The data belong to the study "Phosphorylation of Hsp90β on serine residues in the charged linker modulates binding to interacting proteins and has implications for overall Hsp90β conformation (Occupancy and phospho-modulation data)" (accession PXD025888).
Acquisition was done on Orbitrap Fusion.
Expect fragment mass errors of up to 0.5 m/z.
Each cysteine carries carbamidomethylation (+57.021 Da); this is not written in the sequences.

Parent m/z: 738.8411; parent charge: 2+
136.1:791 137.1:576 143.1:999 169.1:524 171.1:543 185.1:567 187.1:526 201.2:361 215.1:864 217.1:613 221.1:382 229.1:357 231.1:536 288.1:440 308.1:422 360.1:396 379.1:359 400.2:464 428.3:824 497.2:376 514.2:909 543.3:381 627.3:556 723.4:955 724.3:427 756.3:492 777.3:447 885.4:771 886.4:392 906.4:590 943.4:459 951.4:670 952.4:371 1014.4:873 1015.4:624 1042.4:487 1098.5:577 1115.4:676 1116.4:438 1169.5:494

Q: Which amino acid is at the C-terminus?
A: Lysine, written K.

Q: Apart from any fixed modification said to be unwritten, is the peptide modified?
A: Yes, it bears a heavy SILAC label on K12.

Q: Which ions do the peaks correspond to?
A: y3 +NMK[Label:13C(6)15N(2)] = 400.2 | y4 +N = 514.2 | y5 +I = 627.3 | y6 +E = 756.3 | y7 +E = 885.4 | y8 +E = 1014.4 | y9 +T = 1115.4 | b2 +VD = 215.1 | a2 = 187.1 | y7 M+1 = 886.4 | y8 M+1 = 1015.4 | y9 M+1 = 1116.4

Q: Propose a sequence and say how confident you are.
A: VDFTEEEINNMK[Label:13C(6)15N(2)]
ID confidence: very strong, 99%